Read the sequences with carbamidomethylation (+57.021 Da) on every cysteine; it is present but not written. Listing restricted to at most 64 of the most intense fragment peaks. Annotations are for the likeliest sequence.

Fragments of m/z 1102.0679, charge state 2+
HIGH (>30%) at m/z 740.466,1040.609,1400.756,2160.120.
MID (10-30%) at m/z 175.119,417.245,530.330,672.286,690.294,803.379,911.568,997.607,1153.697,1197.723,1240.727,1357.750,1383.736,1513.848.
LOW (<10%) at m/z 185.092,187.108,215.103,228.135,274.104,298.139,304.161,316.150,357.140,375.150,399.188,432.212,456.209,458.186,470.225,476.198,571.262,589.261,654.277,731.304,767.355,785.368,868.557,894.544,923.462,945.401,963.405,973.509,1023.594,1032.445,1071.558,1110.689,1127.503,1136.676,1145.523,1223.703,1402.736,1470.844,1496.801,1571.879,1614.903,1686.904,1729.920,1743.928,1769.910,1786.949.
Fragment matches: y1 (175.12), y2 (304.16), y3 (417.25), y4 (530.33), y6 (740.47), y7 (911.57), y8 (1040.61), y9 (1153.70), y10 (1240.73), y11 (1400.76), y12 (1513.85), y13 (1614.90), y14 (1729.92), y15 (1786.95), b2 (215.10), b3 (316.15), b7 (690.29), b8 (803.38), b9 (963.41), y7-NH3 (894.54), y9-NH3 (1136.68), y10-NH3 (1223.70), y11-NH3 (1383.74), y15-NH3 (1769.91), b3-H2O (298.14), b4-H2O (399.19), b5-H2O (456.21), b7-H2O (672.29), b8-H2O (785.37), b9-H2O (945.40), b11-H2O (1145.52), a2 (187.11), int. TGD (274.10), int. TTGD (375.15)
Candidate peptides:
1. DVTTGDTLCSIEK[+43.0058]PIILER | probable
Modifications: carbamylation on K13
Precursor mass error: +0.5 ppm
Intensity explained: 72%
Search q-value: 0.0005
Observed mass: 2202.121 Da
Order not shown by the fragments: D1-V2, P14-I15

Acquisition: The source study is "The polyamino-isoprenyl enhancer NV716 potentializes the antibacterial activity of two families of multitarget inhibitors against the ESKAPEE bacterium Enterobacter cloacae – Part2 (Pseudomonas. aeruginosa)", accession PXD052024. The sample was sourced from Pseudomonas aeruginosa BWHPSA046. Experimental condition: strain: PAO1; material: total cell lysate; extract: streptavidin enrichment of desthiobiotin-clicked proteins. Proteolysis was carried out with trypsin. The mass spectrometer was Q Exactive Plus. These are deconvoluted peaks, so an ion of higher charge, the precursor included, can appear at its 1+ m/z.